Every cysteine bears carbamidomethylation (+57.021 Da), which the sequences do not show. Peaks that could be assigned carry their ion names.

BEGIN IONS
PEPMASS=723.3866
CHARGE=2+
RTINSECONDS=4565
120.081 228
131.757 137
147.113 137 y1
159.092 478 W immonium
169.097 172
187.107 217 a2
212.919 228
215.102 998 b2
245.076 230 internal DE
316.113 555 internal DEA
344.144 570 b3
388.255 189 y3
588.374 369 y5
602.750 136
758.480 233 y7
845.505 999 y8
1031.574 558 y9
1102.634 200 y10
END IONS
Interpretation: VDEAWSGITVQLK
Match confidence: 99%
Next best: none found
PTMs: none; Monoisotopic mass: 1444.7562 Da; Mass error: +1.7 ppm; Share of listed intensity explained: 86%; Protein match: LemA family protein (F6W70_05135, A0A4Y4B5M3); Position in protein: 35-47; Residues whose order the peaks leave open: V1-D2, G7-I8, T9-V10, Q11-L12

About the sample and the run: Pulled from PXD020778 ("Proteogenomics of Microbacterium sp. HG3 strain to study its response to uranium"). Organism(s): Microbacterium sp. Sample conditions: strain: HG3. Proteolysis: trypsin. Acquired on Q Exactive HF.